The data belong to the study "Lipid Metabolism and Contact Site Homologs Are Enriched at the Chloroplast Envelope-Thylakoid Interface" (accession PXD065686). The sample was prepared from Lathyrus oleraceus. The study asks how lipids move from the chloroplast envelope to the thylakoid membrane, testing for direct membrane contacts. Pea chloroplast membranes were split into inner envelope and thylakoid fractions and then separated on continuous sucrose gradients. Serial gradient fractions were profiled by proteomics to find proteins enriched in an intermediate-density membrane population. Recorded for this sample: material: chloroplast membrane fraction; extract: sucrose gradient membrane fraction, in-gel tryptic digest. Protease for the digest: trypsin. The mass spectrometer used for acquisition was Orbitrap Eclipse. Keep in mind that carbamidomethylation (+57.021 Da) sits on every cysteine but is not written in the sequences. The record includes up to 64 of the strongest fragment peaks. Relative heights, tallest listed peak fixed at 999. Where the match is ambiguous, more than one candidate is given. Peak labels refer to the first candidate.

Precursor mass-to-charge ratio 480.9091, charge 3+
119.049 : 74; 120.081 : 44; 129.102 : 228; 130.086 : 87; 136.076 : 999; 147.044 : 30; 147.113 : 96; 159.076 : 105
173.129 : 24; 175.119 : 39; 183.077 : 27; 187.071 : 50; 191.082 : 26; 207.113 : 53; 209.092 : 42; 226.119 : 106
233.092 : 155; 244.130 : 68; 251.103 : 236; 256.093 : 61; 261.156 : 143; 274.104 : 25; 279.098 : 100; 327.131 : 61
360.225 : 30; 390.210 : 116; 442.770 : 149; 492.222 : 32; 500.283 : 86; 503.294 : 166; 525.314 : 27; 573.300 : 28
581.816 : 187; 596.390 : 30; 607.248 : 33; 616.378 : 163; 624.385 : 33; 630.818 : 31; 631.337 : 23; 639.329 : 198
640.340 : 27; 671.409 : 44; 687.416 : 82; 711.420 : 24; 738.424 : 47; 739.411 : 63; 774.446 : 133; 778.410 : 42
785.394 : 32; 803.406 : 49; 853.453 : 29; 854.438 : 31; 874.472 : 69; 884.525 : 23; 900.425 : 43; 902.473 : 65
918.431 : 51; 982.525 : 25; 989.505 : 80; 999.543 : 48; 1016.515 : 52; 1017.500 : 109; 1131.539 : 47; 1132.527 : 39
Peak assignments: 147.113 -> y(1) +K; 261.156 -> y(2) +N; 360.225 -> y(3) +V; 671.409 -> y(6) +PLT; 884.525 -> y(8) +GR; 442.770 -> y(8)++; 500.283 -> y(9)++ +N[Deamidated]; 581.816 -> y(10)++ +Y; 639.329 -> y(11)++ +D; 279.098 -> b(2) +YD; 129.102 -> y(1)-H2O; 130.086 -> y(1)-NH3; 244.130 -> y(2)-NH3; 982.525 -> y(9)-NH3; 573.300 -> y(10)-NH3++; 630.818 -> y(11)-NH3++; 251.103 -> a(2); 492.222 -> internal YN[Deamidated]GR; 136.076 -> Imm-Y
Shortlist: {"YDYN[Deamidated]GRPLTVNK": "99%"}
Modifications: deamidation on N4; Precursor mass error: +0.7 ppm; Share of listed intensity explained: 51%; Neutral mass: 1439.705 Da